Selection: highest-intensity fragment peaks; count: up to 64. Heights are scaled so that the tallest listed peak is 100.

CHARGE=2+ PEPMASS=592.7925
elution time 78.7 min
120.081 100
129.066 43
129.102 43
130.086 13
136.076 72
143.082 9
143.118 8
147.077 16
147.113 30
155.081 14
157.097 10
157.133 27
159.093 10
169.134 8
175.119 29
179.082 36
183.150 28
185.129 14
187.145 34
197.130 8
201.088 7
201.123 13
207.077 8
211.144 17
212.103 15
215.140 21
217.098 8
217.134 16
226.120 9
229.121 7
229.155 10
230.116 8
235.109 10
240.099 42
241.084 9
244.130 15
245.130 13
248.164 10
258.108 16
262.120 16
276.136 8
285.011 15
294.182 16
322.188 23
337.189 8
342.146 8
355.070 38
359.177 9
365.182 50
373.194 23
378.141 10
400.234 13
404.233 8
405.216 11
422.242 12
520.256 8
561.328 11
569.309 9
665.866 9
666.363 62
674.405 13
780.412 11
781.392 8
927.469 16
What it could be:
1. EQFNPFQFK (0.99)
PTMs: none
Elemental formula: C57H77N13O15
Calculated monoisotopic mass: 1183.5662 Da
Intensity explained: 34%
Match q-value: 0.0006
Measured neutral mass: 1183.570 Da
Order taken from the database: E1-Q2
Ion assignments:
imm. F	120.081
y5	666.363
y1-H2O	129.102
b2-H2O	240.099
y1	147.113
y7	927.469
y2	294.182
b2	258.108
y1-NH3	130.086
y3	422.242
y3-NH3	405.216
y6	780.412
b2-NH3	241.084
y4	569.309
int PFQF	520.256
y3-H2O	404.233
a2	230.116

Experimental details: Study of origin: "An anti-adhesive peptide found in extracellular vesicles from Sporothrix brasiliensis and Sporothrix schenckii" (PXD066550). The specimen is from Sporothrix sp. Proteolysis: trypsin. The mass spectrometer used was Orbitrap Exploris 480, with HCD as the fragmentation method.